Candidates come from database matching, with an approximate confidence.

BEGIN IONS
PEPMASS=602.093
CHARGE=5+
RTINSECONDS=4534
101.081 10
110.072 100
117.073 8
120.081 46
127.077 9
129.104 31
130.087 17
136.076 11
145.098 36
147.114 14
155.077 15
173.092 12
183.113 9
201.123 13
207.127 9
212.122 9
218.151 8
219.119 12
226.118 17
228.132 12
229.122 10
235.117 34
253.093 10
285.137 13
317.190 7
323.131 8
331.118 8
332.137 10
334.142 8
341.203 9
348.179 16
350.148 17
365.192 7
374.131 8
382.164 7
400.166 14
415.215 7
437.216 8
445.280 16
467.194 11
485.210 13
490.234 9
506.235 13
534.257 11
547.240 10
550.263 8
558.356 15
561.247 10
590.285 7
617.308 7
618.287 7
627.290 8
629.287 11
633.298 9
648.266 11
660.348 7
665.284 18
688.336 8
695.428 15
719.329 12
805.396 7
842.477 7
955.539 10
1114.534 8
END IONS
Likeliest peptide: ATSGDNKYMQTPHDLATAFDFHINLAK
P(correct): 90%
Theoretical neutral mass: 3005.4342 Da
Protein: Acetyl-CoA hydrolase (Cgl2569, Q8NMK4)
Protein's organism: Corynebacterium glutamicum
Observed mass: 3005.429 Da
Fragment ions: 110.072 [immonium H], 120.081 [immonium F], 129.104 [y1-H2O], 130.087 [y1-NH3], 136.076 [immonium Y], 145.098 [a2], 147.114 [y1], 173.092 [b2], 201.123 [y2-NH3], 218.151 [y2], 334.142 [internal-AFD], 350.148 [internal-PHD], 365.192 [internal-HIN], 374.131 [internal-SGDN], 400.166 [internal-DFH], 437.216 [internal-HDLA], 445.280 [y4], 558.356 [y5], 695.428 [y6], 842.477 [y7]

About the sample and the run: Species sampled: Corynebacterium glutamicum ATCC 13032. Experimental condition: strain: ATCC 13032; genotype: wild type; material: cells; medium: glucose minimal medium; time: late exponential phase; treatment: regular iron; dose: 36 µM iron. The protease here was trypsin. Which instrument? TripleTOF 6600.